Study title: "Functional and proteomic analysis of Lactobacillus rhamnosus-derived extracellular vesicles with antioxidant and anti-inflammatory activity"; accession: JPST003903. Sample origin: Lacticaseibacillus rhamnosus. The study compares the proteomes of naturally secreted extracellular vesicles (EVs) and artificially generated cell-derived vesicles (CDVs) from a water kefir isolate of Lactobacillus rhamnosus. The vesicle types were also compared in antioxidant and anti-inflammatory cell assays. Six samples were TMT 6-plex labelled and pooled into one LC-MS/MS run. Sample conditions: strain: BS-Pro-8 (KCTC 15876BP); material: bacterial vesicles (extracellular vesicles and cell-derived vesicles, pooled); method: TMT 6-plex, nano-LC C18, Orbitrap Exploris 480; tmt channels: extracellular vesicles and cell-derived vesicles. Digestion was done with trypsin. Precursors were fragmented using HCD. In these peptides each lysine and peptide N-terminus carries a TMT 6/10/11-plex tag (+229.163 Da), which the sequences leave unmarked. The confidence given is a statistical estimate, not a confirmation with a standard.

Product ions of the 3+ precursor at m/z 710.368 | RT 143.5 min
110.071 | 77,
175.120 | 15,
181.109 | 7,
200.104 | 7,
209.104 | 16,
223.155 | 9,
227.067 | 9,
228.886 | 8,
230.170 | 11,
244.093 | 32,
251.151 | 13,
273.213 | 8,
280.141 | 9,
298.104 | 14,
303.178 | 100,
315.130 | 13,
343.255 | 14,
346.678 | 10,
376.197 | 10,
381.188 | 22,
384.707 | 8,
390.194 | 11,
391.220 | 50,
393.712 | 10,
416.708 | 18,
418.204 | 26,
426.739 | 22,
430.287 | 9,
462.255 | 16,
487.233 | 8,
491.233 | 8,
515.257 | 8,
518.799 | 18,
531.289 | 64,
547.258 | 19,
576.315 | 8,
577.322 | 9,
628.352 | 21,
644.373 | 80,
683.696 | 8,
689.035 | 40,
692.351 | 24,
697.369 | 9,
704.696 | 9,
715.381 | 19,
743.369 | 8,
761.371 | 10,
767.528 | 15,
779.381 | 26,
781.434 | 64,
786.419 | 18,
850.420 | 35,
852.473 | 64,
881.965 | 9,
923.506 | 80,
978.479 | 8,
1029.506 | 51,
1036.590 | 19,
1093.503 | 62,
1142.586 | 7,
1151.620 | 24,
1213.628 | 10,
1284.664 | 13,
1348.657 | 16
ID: LSM[+15.9949]DSAQDIAAHLLDAGR
P(correct): 99%
Mods: oxidation on M3
Elemental formula: C86[13C]4H150N25[15N]O31S
Intensity explained: 86%
Bonds covered: 16 of 17
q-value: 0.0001
Residues whose order the peaks leave open: A16-G17
Marked peaks: [(110.071, "H immonium"), (175.120, "y1+"), (181.109, "internal AH-CO"), (200.104, "internal AQ"), (209.104, "internal AH"), (223.155, "internal HL-CO"), (230.170, "tag ion"), (244.093, "internal QD"), (251.151, "internal HL"), (280.141, "internal AAH"), (303.178, "y3+"), (315.130, "internal AQD"), (343.255, "b1+"), (391.220, "y7++"), (418.204, "y4+"), (426.739, "y8++"), (430.287, "b2+"), (462.255, "y9++"), (518.799, "y10++"), (531.289, "y5+"), (576.315, "y11++"), (577.322, "b3+"), (628.352, "b4-CH4SO+"), (644.373, "y6+"), (689.035, "prec-CH4SO+++"), (692.351, "b4+"), (704.696, "prec-NH3+++"), (715.381, "b5-CH4SO+"), (743.369, "b12++"), (761.371, "b5-H2O+"), (779.381, "b5+"), (781.434, "y7+"), (786.419, "b6-CH4SO+"), (850.420, "b6+"), (852.473, "y8+"), (923.506, "y9+"), (978.479, "b7+"), (1029.506, "b8-CH4SO+"), (1036.590, "y10+"), (1093.503, "b8+"), (1142.586, "b9-CH4SO+"), (1151.620, "y11+"), (1213.628, "b10-CH4SO+"), (1284.664, "b11-CH4SO+"), (1348.657, "b11+")]